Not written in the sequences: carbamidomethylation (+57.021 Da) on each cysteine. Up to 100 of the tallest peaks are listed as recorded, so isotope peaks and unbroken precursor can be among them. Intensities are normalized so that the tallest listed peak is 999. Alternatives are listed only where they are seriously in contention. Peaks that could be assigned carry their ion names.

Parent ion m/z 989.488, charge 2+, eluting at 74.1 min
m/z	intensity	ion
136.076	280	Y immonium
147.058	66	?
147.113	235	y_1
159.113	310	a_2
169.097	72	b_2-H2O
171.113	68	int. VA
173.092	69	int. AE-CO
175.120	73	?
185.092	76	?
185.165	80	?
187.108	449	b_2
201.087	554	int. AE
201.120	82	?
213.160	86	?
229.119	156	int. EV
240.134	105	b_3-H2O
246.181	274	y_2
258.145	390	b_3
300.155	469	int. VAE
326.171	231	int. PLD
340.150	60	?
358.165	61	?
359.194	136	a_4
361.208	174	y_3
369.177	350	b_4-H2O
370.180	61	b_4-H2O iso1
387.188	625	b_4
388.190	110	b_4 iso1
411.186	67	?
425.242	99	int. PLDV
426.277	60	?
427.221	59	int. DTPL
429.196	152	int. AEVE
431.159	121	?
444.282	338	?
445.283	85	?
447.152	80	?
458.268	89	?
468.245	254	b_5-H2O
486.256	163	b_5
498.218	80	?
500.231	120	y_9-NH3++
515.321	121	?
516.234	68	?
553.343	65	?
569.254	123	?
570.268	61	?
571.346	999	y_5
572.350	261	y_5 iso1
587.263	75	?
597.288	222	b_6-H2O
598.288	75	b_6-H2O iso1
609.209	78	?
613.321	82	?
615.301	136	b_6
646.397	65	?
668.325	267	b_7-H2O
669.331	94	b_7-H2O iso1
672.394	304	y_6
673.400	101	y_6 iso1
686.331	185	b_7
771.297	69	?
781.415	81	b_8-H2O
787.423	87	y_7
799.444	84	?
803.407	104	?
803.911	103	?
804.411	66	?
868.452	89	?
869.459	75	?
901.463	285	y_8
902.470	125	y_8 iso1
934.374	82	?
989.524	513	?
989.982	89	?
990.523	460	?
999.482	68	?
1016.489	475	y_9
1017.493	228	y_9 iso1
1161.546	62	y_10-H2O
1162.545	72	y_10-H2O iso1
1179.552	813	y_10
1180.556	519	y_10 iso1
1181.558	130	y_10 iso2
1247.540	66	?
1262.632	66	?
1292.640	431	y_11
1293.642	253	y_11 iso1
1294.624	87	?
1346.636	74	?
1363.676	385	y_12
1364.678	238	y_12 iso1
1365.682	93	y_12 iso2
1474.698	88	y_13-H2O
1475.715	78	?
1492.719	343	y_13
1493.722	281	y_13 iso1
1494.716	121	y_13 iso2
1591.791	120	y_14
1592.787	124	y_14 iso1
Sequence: SVAEVEALYDNDTPLDVK
Est. probability: 99%
Chemical formula: C86H136N20O33 | Monoisotopic mass: 1976.9579 Da | Explained intensity: 76% | Protein: Signal peptide peptidase (signal, D8LBW2) | Location: 365-382 | Neutral mass: 1976.961 Da | Order not fixed by the main ion series: S1-V2, P14-L15

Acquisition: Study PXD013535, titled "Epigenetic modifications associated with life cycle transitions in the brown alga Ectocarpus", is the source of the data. Origin (species): Ectocarpus siliculosus. Sample conditions: strain: Ec32; material: histones from isolated nuclei; extract: acid-extracted histones, SDS-PAGE gel band, protease digest. Digestion enzyme: trypsin. The peptide ions were fragmented by HCD; the mass spectrometer was Q Exactive HF-X.